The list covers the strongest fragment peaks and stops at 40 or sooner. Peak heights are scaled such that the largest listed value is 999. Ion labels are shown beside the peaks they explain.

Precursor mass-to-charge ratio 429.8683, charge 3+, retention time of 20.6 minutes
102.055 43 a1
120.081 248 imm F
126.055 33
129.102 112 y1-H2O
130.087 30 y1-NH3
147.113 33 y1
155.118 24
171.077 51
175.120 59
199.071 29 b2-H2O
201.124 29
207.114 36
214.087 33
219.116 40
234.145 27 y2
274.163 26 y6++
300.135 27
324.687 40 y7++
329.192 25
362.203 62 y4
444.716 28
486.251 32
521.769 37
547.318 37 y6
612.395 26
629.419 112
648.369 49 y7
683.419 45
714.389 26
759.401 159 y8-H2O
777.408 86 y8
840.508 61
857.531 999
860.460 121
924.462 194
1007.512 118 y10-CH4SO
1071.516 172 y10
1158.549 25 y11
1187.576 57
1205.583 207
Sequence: ESFM(+15.99)ETGKGASK
Match confidence: firm, 99%
Mods: oxidation on M4
Chemical formula: C53H86N14O21S
Precursor error: +1.4 ppm
Cleavages seen: 8 of 11
Protein match: Interferon-inducible double-stranded RNA-dependent protein kinase activator A (PRKRA, O75569)

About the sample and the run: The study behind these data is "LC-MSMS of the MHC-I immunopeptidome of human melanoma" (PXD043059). Species of origin: Homo sapiens. Conditions of this sample: extract: MHC class I immunoprecipitated peptides. No protease digestion was performed before the peptides were measured. Mass spectrometer used: orbitrap.